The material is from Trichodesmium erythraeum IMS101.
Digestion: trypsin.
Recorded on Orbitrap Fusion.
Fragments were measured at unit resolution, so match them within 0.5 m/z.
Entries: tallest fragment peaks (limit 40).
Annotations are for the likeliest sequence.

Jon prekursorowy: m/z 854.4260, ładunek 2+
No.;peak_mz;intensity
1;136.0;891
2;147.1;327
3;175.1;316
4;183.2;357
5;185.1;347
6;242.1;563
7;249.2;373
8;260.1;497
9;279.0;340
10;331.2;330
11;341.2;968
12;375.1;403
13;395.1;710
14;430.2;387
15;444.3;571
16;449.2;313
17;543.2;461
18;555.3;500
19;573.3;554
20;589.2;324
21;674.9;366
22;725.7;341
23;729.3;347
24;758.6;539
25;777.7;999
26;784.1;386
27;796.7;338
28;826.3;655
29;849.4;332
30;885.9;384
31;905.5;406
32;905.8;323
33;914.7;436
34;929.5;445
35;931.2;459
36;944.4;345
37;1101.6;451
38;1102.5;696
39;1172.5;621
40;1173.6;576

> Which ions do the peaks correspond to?
136.0: imm. Y | 1172.5: y11 | 1173.6: y11 M+1 | 444.3: y4 | 242.1: b3-H2O | 573.3: y5 | 260.1: b3 | 1101.6: y10 | 331.2: y3 | 147.1: y1

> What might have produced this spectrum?
GSDYLADQDAVEILAK, secure

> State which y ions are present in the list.
y1, y3, y4, y5, y10 and y11.